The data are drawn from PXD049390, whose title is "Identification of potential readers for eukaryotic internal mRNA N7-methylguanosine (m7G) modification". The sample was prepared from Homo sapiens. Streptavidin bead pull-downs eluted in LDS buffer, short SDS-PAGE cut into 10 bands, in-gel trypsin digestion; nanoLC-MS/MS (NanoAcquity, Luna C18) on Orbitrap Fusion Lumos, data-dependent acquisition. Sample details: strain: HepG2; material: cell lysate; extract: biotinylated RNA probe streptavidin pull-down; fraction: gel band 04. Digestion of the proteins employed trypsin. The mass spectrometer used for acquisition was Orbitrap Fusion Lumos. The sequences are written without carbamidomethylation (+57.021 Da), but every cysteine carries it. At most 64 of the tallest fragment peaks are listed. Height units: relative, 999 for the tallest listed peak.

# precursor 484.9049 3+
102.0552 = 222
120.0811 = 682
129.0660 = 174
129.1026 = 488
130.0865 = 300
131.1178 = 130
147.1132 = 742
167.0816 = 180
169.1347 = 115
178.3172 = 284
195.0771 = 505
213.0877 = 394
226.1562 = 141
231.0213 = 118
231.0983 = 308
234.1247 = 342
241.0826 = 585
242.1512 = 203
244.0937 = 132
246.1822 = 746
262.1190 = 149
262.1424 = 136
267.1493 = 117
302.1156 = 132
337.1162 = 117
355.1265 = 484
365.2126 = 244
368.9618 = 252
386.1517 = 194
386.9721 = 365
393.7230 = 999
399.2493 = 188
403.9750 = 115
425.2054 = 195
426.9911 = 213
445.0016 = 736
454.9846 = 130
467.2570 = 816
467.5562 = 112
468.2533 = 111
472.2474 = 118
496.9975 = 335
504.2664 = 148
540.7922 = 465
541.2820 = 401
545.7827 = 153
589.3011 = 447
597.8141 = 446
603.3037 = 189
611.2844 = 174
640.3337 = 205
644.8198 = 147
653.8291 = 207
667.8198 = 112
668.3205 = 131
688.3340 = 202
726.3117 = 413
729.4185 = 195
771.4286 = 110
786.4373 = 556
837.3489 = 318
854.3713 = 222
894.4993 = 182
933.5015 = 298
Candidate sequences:
- EENFFGPKEEVK 99%
Chemical formula: C66H97N15O22
Monoisotopic mass: 1451.6933 Da
Mass error: -0.3 ppm
Protein: Insulin-like growth factor 2 mRNA-binding protein 1 (IGF2BP1, Q9NZI8)
Organism: Homo sapiens
Order not shown by the fragments: P7-K8
What each peak is:
- 102.0552: a1
- 120.0811: imm(F)
- 129.1026: y1-H2O
- 130.0865: y1-NH3
- 147.1132: y1
- 226.1562: PK internal
- 231.0983: a2
- 234.1247: NF-CO internal
- 241.0826: b2-H2O
- 244.0937: EN internal
- 246.1822: y2
- 262.1190: NF internal
- 355.1265: b3-H2O
- 365.2126: y6(2+)
- 393.7230: y7(2+)
- 467.2570: y8(2+)
- 504.2664: y4
- 540.7922: y9(2+)
- 589.3011: y10-NH3(2+)
- 597.8141: y10(2+)
- 729.4185: y6
- 786.4373: y7
- 933.5015: y8
Probable co-eluting peptide: IQDWYDK (2+), giving b2 242.1512, y2 262.1424, y3 425.2054, y4 611.2844, y5 726.3117, y6 854.3713